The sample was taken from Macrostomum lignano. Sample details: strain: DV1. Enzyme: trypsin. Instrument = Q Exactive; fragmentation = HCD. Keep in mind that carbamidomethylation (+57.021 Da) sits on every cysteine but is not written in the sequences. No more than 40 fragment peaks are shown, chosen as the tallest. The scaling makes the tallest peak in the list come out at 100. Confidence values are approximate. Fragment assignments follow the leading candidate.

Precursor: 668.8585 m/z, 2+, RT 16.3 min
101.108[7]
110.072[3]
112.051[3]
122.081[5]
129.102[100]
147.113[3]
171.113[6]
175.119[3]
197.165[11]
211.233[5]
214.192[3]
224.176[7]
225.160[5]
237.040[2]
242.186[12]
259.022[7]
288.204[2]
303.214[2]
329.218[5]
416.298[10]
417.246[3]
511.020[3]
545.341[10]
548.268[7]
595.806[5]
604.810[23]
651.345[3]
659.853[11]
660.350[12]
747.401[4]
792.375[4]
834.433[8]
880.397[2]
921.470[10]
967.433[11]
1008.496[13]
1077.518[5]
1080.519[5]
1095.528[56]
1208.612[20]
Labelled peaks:
y(1) +K: 147.11
y(2) +R: 303.21
y(3) +L: 416.30
y(4) +E: 545.34
y(6) +SD: 747.40
y(7) +S: 834.43
y(8) +S: 921.47
y(9) +S: 1008.50
y(10) +S: 1095.53
y(10)++: 548.27
y(11) +L: 1208.61
y(11)++: 604.81
b(2) +KL: 242.19
b(3) +S: 329.22
b(8): 792.38
b(11)++ +ELR: 595.81
y(1)-H2O: 129.10
y(10)-H2O: 1077.52
b(2)-H2O: 224.18
b(2)-NH3: 225.16
a(1): 101.11
a(2): 214.19
prec-H2O++: 659.85
prec-NH3++: 660.35
Ranking:
1) KLSSSSSDELRK	very strong
Modified residues: none | Theoretical neutral mass: 1335.6994 Da | Precursor mass error: +2.3 ppm | Explained intensity: 82% | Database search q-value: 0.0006 | Order not shown by the fragments: S7-D8